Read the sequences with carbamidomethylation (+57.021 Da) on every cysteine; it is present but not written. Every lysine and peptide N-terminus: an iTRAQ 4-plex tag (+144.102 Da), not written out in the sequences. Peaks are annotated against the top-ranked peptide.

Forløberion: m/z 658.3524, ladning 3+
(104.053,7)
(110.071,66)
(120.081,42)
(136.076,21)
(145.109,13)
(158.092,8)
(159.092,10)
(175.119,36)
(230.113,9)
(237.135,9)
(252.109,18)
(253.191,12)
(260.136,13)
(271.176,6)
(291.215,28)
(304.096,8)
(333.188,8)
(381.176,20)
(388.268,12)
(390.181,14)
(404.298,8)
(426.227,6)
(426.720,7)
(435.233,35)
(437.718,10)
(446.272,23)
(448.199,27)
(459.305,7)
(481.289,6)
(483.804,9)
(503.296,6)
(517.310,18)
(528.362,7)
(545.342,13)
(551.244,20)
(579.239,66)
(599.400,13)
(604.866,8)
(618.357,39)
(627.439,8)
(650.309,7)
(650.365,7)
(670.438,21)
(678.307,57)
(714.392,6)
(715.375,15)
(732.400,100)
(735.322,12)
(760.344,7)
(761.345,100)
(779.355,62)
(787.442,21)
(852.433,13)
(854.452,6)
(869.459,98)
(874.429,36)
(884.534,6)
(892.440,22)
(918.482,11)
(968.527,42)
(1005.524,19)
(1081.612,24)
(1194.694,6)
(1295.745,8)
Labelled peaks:
175.119 → y1 +R
446.272 → y4 +SAL
517.310 → y5 +A
618.357 → y6 +T
732.400 → y7 +N
869.459 → y8 +H
435.233 → y8 2+
968.527 → y9 +V
1081.612 → y10 +L
1194.694 → y11 +I
1295.745 → y12 +T
260.136 → b1 +D
448.199 → b3 +MG
579.239 → b4 +M
678.307 → b5 +V
779.355 → b6 +T
892.440 → b7 +I
1005.524 → b8 +L
158.092 → y1-NH3
271.176 → y2-NH3
714.392 → y7-H2O
715.375 → y7-NH3
852.433 → y8-NH3
426.227 → y8-H2O 2+
426.720 → y8-NH3 2+
761.345 → b6-H2O
874.429 → b7-H2O
551.244 → a4
650.309 → a5
230.113 → ASA internal
237.135 → VH internal
252.109 → HN internal
104.053 → Imm-M
110.071 → Imm-H
145.109 → whole tag
Sequence: DMGMVTILVHNTASALR (prob. 0.99)
Mods: only the fixed ones
Elemental formula: C81[13C]3H145N24[15N]O25S2
Calculated mass: 1972.0356 Da
Precursor error: -0.1 ppm
Matched intensity: 74%
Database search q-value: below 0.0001
Neutral mass: 1972.035 Da

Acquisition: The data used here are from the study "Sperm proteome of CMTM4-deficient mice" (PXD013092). The origin of the sample is Mus musculus. Digest: trypsin. For these measurements the instrument was Q Exactive.